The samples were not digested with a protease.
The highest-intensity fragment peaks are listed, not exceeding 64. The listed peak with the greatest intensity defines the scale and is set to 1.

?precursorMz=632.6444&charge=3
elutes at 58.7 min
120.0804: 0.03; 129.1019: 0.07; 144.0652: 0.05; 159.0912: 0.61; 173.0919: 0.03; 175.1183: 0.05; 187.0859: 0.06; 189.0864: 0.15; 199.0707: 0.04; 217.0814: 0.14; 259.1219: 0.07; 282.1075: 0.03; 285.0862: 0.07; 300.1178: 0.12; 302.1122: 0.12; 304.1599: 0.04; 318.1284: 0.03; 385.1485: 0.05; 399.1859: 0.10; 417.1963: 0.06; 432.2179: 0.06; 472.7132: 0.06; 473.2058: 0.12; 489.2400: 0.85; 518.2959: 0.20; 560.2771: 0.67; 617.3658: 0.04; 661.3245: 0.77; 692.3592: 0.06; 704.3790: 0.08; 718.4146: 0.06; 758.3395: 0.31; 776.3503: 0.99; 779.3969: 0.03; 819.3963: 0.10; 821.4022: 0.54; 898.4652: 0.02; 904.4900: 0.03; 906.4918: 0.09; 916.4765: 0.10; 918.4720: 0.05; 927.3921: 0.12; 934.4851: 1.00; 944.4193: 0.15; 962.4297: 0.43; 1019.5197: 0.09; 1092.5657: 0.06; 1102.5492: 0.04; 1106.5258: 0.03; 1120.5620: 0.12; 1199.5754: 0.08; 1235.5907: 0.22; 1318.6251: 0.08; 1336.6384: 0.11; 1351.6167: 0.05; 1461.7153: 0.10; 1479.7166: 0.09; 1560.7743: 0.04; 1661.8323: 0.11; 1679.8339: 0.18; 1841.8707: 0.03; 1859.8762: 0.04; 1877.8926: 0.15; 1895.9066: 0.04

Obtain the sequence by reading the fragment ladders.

Precursor m/z 632.6444, charge 3+, neutral mass 1894.911 Da.

Take water plus a proton (19.018) as the start and read the y series from the C-terminus:
y1 175.1183: +156.1005 = R
y2 304.1599: +129.0416 = E
y3 432.2179: +128.0580 = Q
y4 489.2400: +57.0221 = G
y5 560.2771: +71.0371 = A
y6 661.3245: +101.0474 = T
y7 776.3503: +115.0258 = D
y8 962.4297: +186.0794 = W
y? 1351.6167: +389.1870 = a gap (residues unknown)
y? 1479.7166: +128.0999 = K
y? 1679.8339: +200.1173 = a gap that fits L/I + S, or T + V (order open)
Interval from the last y ion to the full peptide (MH+): 216.08 = a gap that fits C + L/I, or D + T, or E + S (order open)

We read the b series from the N-terminus, starting from a proton (1.007):
b2 217.0814: +216.0741 = a gap that fits C + L/I, or D + T, or E + S (order open)
b3 318.1284: +101.0470 = T
b4 417.1963: +99.0679 = V
b6 692.3592: +275.1629 = a gap that fits F + K (order open)
b7 821.4022: +129.0430 = E
b8 934.4851: +113.0829 = L/I
b9 1120.5620: +186.0769 = W
b10 1235.5907: +115.0287 = D
b11 1336.6384: +101.0477 = T

From b 692.3592, y 1351.6167 and the neutral mass: 147.05 = F

Together the steps give <gap 216.0741>TVKFELWDTAGQER, with each open stretch written as its mass. L = Leu or Ile.

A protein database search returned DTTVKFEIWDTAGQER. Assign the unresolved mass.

DT weighs 216.075, for the gap of 216.0741.
Calculated mass 1894.906 Da; observed 1894.911 Da.

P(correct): 99%
Interpreted peaks:
ion	m/z
b8	934.4851
y7	776.3503
y4	489.2400
y6	661.3245
y5	560.2771
imm. W	159.0912
b7	821.4022
y8	962.4297
y7-H2O	758.3395
b10	1235.5907
internal KFEI	518.2959
y14	1679.8339
a2	189.0864
y8-H2O	944.4193
b2	217.0814
b9	1120.5620
y8-NH3++	473.2058
b3-H2O	300.1178
internal WD	302.1122
y14-H2O	1661.8323
b11	1336.6384
b8-H2O	916.4765
b4-H2O	399.1859
y12-H2O	1461.7153
y12	1479.7166
a8	906.4918
b11-H2O	1318.6251
b6	692.3592
y8-H2O++	472.7132
a9	1092.5657
b4	417.1963
y3	432.2179
y1	175.1183
y11	1351.6167
y13-H2O	1560.7743
b2-H2O	199.0707
prec	1895.9066
b9-H2O	1102.5492
y2	304.1599
internal TA	173.0919
b3	318.1284
imm. F	120.0804